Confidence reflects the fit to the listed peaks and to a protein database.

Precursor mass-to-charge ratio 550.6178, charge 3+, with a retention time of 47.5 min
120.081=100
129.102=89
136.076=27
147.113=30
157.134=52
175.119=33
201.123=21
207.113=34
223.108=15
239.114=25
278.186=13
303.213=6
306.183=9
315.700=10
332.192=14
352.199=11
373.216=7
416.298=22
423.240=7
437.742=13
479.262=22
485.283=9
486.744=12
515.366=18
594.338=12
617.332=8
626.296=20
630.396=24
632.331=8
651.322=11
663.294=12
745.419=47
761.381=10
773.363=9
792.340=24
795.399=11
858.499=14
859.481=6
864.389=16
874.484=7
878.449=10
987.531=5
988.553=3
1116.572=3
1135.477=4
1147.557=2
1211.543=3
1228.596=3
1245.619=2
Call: KFEEEELDDVLRK
Est. probability: 0.99
Monoisotopic mass: 1648.8308 Da
Backbone bonds with an ion: 11 of 12
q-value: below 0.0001
Protein match: Probable JmjC domain-containing histone demethylation protein 2C (Jmjd1c, Q69ZK6)
Protein's organism: Mus musculus
Measured neutral mass: 1648.832 Da
Residues the ladder does not order: F2-E3
Explained peaks:
120.081	imm F
129.102	y1-H2O
745.419	y6
147.113	y1
792.340	b6
630.396	y5
416.298	y3
515.366	y4
858.499	y7
663.294	b5
761.381	y12^2
315.700	y5^2
373.216	y6^2
303.213	y2
987.531	y8
1135.477	b9
1116.572	y9
1228.596	y10-NH3
1245.619	y10
Likely co-fragmented peptide: AITHLNNNFM(+15.99)FGQK (3+), giving y3 332.192, y4 479.262, y5 626.296, y6 773.363, b8 878.449

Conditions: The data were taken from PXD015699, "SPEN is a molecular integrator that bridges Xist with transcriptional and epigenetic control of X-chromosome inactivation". Sample species: Mus musculus. Peptides were produced with trypsin as the protease. Recorded with HCD fragmentation (instrument: Q Exactive HF-X).